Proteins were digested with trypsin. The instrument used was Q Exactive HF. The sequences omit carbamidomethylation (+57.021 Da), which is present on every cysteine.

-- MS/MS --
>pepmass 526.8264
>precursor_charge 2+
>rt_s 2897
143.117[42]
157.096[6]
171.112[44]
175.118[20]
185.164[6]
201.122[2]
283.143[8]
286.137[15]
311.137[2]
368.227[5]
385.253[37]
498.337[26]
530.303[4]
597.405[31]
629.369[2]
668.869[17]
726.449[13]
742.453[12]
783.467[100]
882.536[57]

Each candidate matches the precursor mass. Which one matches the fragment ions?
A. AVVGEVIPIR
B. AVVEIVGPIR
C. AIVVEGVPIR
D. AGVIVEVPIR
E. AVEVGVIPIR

A
Count the b and y ions that match: 8 for A, 5 for B, 2 for C, 2 for D and 6 for E.

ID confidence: 0.99
Labelled peaks:
783.47 → y7
882.54 → y8
171.11 → b2
143.12 → a2
385.25 → y3
597.41 → y5
498.34 → y4
175.12 → y1
286.14 → internal-VGE
726.45 → y6
157.10 → internal-VG
368.23 → y3-NH3